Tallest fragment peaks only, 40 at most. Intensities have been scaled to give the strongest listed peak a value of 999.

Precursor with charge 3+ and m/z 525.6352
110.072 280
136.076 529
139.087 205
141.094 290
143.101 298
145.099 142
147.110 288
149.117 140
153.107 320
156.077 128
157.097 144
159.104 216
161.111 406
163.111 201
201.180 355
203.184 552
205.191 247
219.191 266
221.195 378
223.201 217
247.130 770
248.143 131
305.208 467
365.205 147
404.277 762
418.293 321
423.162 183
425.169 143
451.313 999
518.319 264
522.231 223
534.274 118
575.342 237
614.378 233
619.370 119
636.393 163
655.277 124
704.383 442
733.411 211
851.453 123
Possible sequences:
#1 (+304.21)-VNTNLDYK(+304.21) | 0.99
Modified residues: an iTRAQ 8-plex tag on the N-terminus and an iTRAQ 8-plex tag on K8; Monoisotopic mass: 1573.8925 Da; Mass error: -5.6 ppm; Intensity explained: 32%; Backbone bonds with an ion: 7 of 7; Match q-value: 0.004; Order not fixed by the main ion series: none
Annotation:
110.072 280 unassigned
136.076 529 Y immonium
139.087 205 unassigned
141.094 290 unassigned
143.101 298 unassigned
145.099 142 unassigned
147.110 288 unassigned
149.117 140 unassigned
153.107 320 unassigned
156.077 128 unassigned
157.097 144 unassigned
159.104 216 unassigned
161.111 406 unassigned
163.111 201 unassigned
201.180 355 unassigned
203.184 552 unassigned
205.191 247 unassigned
219.191 266 unassigned
221.195 378 unassigned
223.201 217 unassigned
247.130 770 unassigned
248.143 131 unassigned
305.208 467 intact tag
365.205 147 y3++
404.277 762 b1
418.293 321 unassigned
423.162 183 unassigned
425.169 143 unassigned
451.313 999 y1
518.319 264 b2
522.231 223 unassigned
534.274 118 unassigned
575.342 237 unassigned
614.378 233 y2
619.370 119 b3
636.393 163 unassigned
655.277 124 unassigned
704.383 442 unassigned
733.411 211 b4
851.453 123 unassigned

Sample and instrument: Material from Sus scrofa domesticus was analysed. Muscle lysed in SDS/urea buffer with PMSF, reduced with TCEP, alkylated with iodoacetamide, trypsin digested, iTRAQ 8-plex labelled, pooled and fractionated; nano-LC-MS/MS on an Orbitrap instrument. Sample conditions: run type: fraction series; strain: Duroc x Landrace x Large White crossbred; material: longissimus dorsi skeletal muscle; multiplexed diets: control (1.31% lysine), lysine deficiency (0.83% lysine), lysine rescue, pooled reference; fraction: 12. The sample was digested using trypsin. Spectra from Orbitrap Fusion, fragmentation method HCD.